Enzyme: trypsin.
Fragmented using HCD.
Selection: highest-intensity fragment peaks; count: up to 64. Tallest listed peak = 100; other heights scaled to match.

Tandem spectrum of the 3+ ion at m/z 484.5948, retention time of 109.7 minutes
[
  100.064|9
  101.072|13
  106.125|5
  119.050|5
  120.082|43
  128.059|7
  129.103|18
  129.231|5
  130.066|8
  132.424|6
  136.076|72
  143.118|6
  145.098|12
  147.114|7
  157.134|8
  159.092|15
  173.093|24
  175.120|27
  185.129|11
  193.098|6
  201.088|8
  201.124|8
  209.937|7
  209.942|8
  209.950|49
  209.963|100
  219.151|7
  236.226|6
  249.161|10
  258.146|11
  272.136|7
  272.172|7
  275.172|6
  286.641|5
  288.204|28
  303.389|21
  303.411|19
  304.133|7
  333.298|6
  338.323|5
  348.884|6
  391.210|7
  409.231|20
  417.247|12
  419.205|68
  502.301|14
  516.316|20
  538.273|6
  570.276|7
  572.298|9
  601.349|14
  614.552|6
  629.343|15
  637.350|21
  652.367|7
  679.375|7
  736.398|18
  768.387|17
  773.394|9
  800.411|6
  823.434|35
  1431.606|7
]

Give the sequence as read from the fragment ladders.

The precursor has m/z 484.5948 and charge 3+, which gives a neutral mass of 1450.763 Da.

y series, reading in from the C-terminus, initial value water plus a proton (19.018):
y1 175.120: +156.102 = R
y2 288.204: +113.084 = L/I
y3 417.247: +129.043 = E
y4 516.316: +99.069 = V
y5 679.375: +163.059 = Y
y6 736.398: +57.023 = G
y7 823.434: +87.036 = S
Remainder from the last y ion to MH+: 628.34 = a gap, not read here

Series: b; read from: N-terminus; start: a proton (1.007):
b2 272.136: +271.129 = a gap that could be D + R
b3 419.205: +147.069 = F
b5 629.343: +210.138 = a gap that could be L/I + P
b7 773.394: +144.051 = a gap that could be G + S

Together the steps give [gap 271.129]F[gap 210.138]SGYVELR, with each open stretch written as its mass. Read L as L or I.

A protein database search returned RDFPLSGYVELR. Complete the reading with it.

271.129: RD, 271.128 by calculation
210.138: PL, 210.137 by calculation
The peptide's calculated mass is 1450.757 Da.

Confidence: 0.99
Peaks accounted for:
120.082  immonium F
128.059  b2-NH3^2+
136.076  immonium Y
175.120  y1
258.146  LSG internal
272.136  b2
288.204  y2
391.210  a3
417.247  y3
419.205  b3
516.316  y4
601.349  a5
629.343  b5
679.375  y5
736.398  y6
773.394  b7
823.434  y7